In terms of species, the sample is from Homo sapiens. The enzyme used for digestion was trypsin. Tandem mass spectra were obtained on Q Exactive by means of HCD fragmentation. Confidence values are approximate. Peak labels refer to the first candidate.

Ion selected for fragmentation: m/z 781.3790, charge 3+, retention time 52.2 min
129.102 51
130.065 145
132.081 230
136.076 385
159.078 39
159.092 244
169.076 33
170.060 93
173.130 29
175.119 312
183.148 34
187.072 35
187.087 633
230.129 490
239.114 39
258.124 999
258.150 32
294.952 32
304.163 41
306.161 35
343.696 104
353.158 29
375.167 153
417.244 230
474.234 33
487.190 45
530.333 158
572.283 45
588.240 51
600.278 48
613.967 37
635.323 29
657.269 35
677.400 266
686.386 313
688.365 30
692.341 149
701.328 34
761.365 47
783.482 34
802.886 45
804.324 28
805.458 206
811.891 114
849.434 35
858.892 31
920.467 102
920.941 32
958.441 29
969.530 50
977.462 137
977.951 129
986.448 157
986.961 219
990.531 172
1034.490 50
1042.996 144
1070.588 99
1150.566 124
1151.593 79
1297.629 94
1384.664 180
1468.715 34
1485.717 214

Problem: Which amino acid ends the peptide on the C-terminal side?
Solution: R (arginine).

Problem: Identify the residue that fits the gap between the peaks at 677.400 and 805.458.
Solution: The spacing of 128.058 matches glutamine (Q), whose residue mass is 128.059.

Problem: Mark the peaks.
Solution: imm Y at 136.076, imm W at 159.092, y1 at 175.119, a2 at 230.129, internal HT at 239.114, b2 at 258.124, y2 at 304.163, y3 at 417.244, internal GYEH at 487.190, y4 at 530.333, y5 at 677.400, y13-18^2 at 802.886, y6 at 805.458, y13^2 at 811.891, b8 at 958.441, y16-18^2 at 977.462, y16-17^2 at 977.951, y16^2 at 986.448, y8 at 990.531, y17-17^2 at 1034.490, y17^2 at 1042.996, y9 at 1150.566, y10 at 1297.629, y11 at 1384.664, y12 at 1485.717

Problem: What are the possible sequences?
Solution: AWIGYEHTSFC(+57.02)GQQFILER
Chance of being right: 98%

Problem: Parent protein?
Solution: Beta-crystallin A3 (CRYBA1, P05813), residues 72 to 90.

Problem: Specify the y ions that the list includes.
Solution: y1, y2, y3, y4, y5, y6, y8, y9, y10, y11, y12, y13, y16 and y17.

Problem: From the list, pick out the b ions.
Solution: b2 and b8.